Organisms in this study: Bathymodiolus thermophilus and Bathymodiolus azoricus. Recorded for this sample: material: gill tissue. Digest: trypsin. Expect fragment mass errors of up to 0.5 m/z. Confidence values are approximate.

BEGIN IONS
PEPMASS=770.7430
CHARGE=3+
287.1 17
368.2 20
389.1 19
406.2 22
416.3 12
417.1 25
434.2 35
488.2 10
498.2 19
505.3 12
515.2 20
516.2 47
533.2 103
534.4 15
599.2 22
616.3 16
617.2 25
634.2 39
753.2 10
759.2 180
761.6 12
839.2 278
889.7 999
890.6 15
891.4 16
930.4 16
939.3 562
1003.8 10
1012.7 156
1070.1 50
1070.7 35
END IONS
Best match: GNDFVTPLDIASVVTEVLQHR (confidence 90%)
Theoretical neutral mass: 2309.2016 Da | Precursor error: +2.4 ppm | Cleavages seen: 5 of 20 | Measured neutral mass: 2309.207 Da | Order taken from the database: G1-N2, P7-R21
Ions assigned: 889.7 = y16++, 939.3 = y17++, 839.2 = y15++, 1012.7 = y18++, 533.2 = b5+, 1070.1 = y19++, 516.2 = b5-NH3+, 634.2 = b6+, 434.2 = b4+, 417.1 = b4-NH3+, 617.2 = b6-NH3+, 406.2 = a4+, 534.4 = b5+ isotope